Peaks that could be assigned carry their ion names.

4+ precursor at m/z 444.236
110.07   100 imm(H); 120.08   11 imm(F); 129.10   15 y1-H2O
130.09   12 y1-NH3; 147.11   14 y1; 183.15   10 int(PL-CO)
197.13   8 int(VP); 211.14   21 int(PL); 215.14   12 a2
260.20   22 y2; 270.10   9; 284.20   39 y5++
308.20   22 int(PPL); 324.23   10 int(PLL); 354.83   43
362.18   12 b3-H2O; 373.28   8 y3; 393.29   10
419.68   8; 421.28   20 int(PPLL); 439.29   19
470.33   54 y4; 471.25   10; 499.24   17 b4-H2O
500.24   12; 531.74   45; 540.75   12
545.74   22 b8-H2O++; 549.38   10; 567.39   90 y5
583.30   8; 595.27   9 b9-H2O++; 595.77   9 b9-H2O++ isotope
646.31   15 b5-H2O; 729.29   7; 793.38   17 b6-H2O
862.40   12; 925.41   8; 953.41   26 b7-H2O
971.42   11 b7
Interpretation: EIHHFFC[Carbamidomethyl]HVPPLLK 0.90
Elemental formula: C85H124N22O18S
Monoisotopic mass: 1772.9185 Da
Intensity explained: 74%
Neutral mass: 1772.915 Da
Stretches of unproven order: E1-C7, H8-V9

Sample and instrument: Conditions of this sample: run type: standard. The peptide ions were fragmented by HCD. The peptides are synthetic standards.